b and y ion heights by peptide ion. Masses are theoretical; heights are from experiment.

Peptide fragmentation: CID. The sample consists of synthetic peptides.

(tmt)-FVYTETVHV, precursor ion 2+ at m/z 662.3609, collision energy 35
1. 255.1452 250 y2+
2. 343.1794 20 y6++
3. 354.2136 20 y3+
4. 377.2386 30 b1+
5. 455.2613 40 y4+
6. 476.3070 140 b2+
7. 584.3038 60 y5+
8. 603.8215 1000 b8++
9. 639.3704 80 b3+
10. 740.4180 40 b4+
11. 848.4149 20 y7+
12. 869.4606 120 b5+
13. 947.4833 20 y8+
14. 970.5083 200 b6+
15. 1069.5768 610 b7+

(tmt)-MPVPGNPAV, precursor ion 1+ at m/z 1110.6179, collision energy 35
1. 361.2107 100 b1+
2. 400.2191 10 y4+
3. 458.2635 60 b2+
4. 554.2933 550 y6+
5. 557.3318 670 b3+
6. 653.3617 20 y7+
7. 711.4061 60 b5+
8. 750.4145 520 y8+
9. 825.4490 1000 b6+
10. 922.5018 40 b7+
11. 993.5389 240 b8+

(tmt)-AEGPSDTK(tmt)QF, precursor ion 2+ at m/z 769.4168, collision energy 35
1. 301.2073 120 b1+
2. 430.2499 350 b2+
3. 487.2714 130 b3+
4. 526.2847 20 y7++
5. 554.7955 10 y8++
6. 584.3242 20 b4+
7. 619.3167 20 y9++
8. 622.8480 280 b8++
9. 651.4027 260 y3+
10. 671.3562 60 b5+
11. 686.8773 680 b9++
12. 752.4504 1000 y4+
13. 786.3831 690 b6+
14. 867.4774 30 y5+
15. 887.4308 40 b7+
16. 954.5094 30 y6+
17. 1051.5621 120 y7+
18. 1108.5836 350 y8+
19. 1237.6262 90 y9+

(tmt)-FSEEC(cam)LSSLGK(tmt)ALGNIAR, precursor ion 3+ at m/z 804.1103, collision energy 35
1. 359.2401 26 y3+
2. 377.2386 103 b1+
3. 464.2707 51 b2+
4. 473.2831 64 y4+
5. 530.3045 115 y5+
6. 536.3455 38 y8++
7. 564.8561 167 y9++
8. 593.3132 154 b3+
9. 621.3982 115 y10++
10. 643.3886 115 y6+
11. 664.9142 128 y11++
12. 708.4302 141 y12++
13. 714.4257 154 y7+
14. 722.3558 205 b4+
15. 764.9722 51 y13++
16. 844.9876 192 y14++
17. 848.9526 154 b11++
18. 882.3865 115 b5+
19. 884.4712 244 b12++
20. 909.5089 244 y15++
21. 941.0132 128 b13++
22. 969.5240 90 b14++
23. 974.0302 90 y16++
24. 995.4705 77 b6+
25. 1017.5462 449 y17++
26. 1026.5454 256 b15++
27. 1071.6836 26 y8+
28. 1082.5026 256 b7+
29. 1118.6061 539 b17++
30. 1128.7051 1000 y9+
31. 1169.5345 38 b8+
32. 1241.7891 13 y10+
33. 1282.6187 26 b9+
34. 1328.8212 13 y11+
35. 1339.6401 26 b10+
36. 1415.8531 38 y12+

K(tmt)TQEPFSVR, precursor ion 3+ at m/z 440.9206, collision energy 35
1. 175.1190 100 y1+
2. 230.1601 90 b2++
3. 254.6475 10 y4++
4. 274.1874 20 y2+
5. 294.1894 60 b3++
6. 303.1739 730 y5++
7. 358.7107 1000 b4++
8. 361.2194 110 y3+
9. 367.6952 90 y6++
10. 407.2370 100 b5++
11. 459.3128 250 b2+
12. 480.7712 50 b6++
13. 482.2484 10 y8++
14. 508.2878 120 y4+
15. 524.2872 50 b7++
16. 573.8215 150 b8++
17. 587.3714 150 b3+
18. 605.3406 950 y5+
19. 716.4140 310 b4+
20. 734.3832 210 y6+

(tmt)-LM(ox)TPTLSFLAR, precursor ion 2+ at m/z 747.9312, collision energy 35
1. 246.1561 20 y2+
2. 343.2543 640 b1+
3. 359.2401 90 y3+
4. 452.7662 30 y8++
5. 490.2897 290 b2+
6. 503.2900 30 y9++
7. 506.3085 130 y4+
8. 576.8077 120 y10++
9. 591.3373 420 b3+
10. 593.3406 170 y5+
11. 688.3901 20 b4+
12. 789.4378 110 b5+
13. 807.4723 40 y7+
14. 902.5219 200 b6+
15. 904.5251 1000 y8+
16. 989.5539 270 b7+
17. 1005.5728 440 y9+
18. 1136.6223 280 b8+
19. 1152.6082 590 y10+
20. 1249.7064 210 b9+
21. 1320.7435 440 b10+

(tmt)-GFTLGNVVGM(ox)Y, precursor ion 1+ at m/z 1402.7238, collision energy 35
1. 434.2601 30 b2+
2. 535.3077 80 b3+
3. 648.3918 150 b4+
4. 705.4133 80 b5+
5. 819.4562 420 b6+
6. 918.5247 710 b7+
7. 969.4710 10 y9+
8. 1017.5930 1000 b8+
9. 1074.6145 300 b9+
10. 1221.6499 270 b10+

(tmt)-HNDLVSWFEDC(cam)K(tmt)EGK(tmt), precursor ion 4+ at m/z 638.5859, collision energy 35
1. 241.1397 10 b2++
2. 298.6531 160 b3++
3. 355.1952 320 b4++
4. 360.5476 50 y5+++
5. 367.2291 20 b1+
6. 376.2757 100 y1+
7. 398.8900 50 y6+++
8. 404.7294 420 b5++
9. 433.2972 270 y2+
10. 441.9041 30 y7+++
11. 448.2454 260 b6++
12. 460.3025 130 y4++
13. 481.2720 20 b2+
14. 490.9269 220 y8+++
15. 540.3178 150 y5++
16. 541.2850 230 b7++
17. 552.9534 10 y9+++
18. 562.3398 200 y3+
19. 581.9641 640 y10+++
20. 596.2990 90 b3+
21. 597.8313 490 y6++
22. 614.9869 640 y11+++
23. 652.6816 20 y12+++
24. 662.3526 560 y7++
25. 664.0013 280 b12+++
26. 679.3406 240 b9++
27. 691.0239 50 y13+++
28. 707.0155 580 b13+++
29. 709.3831 150 b4+
30. 726.0226 30 b14+++
31. 729.0381 10 y14+++
32. 735.8868 690 y8++
33. 736.8540 730 b10++
34. 808.4515 270 b5+
35. 816.8693 70 b11++
36. 828.9265 180 y9++
37. 872.4424 1000 y10++
38. 895.4835 100 b6+
39. 921.9767 170 y11++
40. 978.5187 20 y12++
41. 995.4983 20 b12++
42. 1081.5629 40 b7+
43. 1228.6312 10 b8+

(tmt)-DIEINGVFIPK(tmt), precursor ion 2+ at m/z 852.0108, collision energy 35
1. 345.1971 80 b1+
2. 376.2757 90 y1+
3. 458.2812 60 b2+
4. 473.3285 1000 y2+
5. 586.4125 120 y3+
6. 587.3238 250 b3+
7. 700.4079 160 b4+
8. 733.4810 190 y4+
9. 814.4508 120 b5+
10. 832.5494 30 y5+
11. 871.4723 120 b6+
12. 889.5709 90 y6+
13. 970.5406 280 b7+
14. 1003.6138 120 y7+
15. 1116.6979 90 y8+
16. 1117.6091 400 b8+
17. 1230.6931 550 b9+
18. 1245.7405 50 y9+
19. 1358.8245 30 y10+

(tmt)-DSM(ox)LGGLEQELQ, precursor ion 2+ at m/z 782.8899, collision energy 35
1. 260.1605 167 y2+
2. 345.1971 83 b1+
3. 389.2031 83 y3+
4. 517.2617 250 y4+
5. 579.2646 333 b3+
6. 646.3043 333 y5+
7. 692.3486 542 b4+
8. 749.3701 292 b5+
9. 759.3883 125 y6+
10. 806.3916 208 b6+
11. 816.4098 167 y7+
12. 873.4312 333 y8+
13. 919.4756 1000 b7+
14. 986.5153 250 y9+
15. 1048.5182 1000 b8+
16. 1176.5768 333 b9+
17. 1220.5828 83 y11+
18. 1305.6194 667 b10+
19. 1418.7035 917 b11+

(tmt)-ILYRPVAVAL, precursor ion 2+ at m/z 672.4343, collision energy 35
1. 203.1390 20 y2+
2. 343.2543 190 b1+
3. 436.7814 10 b5++
4. 456.3383 150 b2+
5. 472.3130 70 y5+
6. 486.3156 80 b6++
7. 521.8342 230 b7++
8. 569.3657 40 y6+
9. 571.3684 550 b8++
10. 606.8870 1000 b9++
11. 619.4017 90 b3+
12. 725.4669 50 y7+
13. 775.5027 100 b4+
14. 888.5302 210 y8+
15. 971.6240 30 b6+
16. 1001.6143 460 y9+
17. 1042.6610 80 b7+
18. 1141.7295 90 b8+
19. 1212.7666 20 b9+

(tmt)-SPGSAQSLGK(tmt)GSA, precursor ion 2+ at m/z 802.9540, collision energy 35
1. 317.2022 370 b1+
2. 471.2765 50 b3+
3. 558.3085 80 b4+
4. 567.8195 10 y10++
5. 591.3663 110 y4+
6. 629.3456 110 b5+
7. 644.8566 720 y12++
8. 648.3878 420 y5+
9. 686.4034 540 b10++
10. 714.9142 240 b11++
11. 757.4042 220 b6+
12. 758.4302 440 b12++
13. 761.4719 180 y6+
14. 844.4362 100 b7+
15. 848.5039 270 y7+
16. 957.5203 150 b8+
17. 976.5625 150 y8+
18. 1014.5417 50 b9+
19. 1047.5996 100 y9+
20. 1134.6316 60 y10+
21. 1191.6531 60 y11+
22. 1288.7058 1000 y12+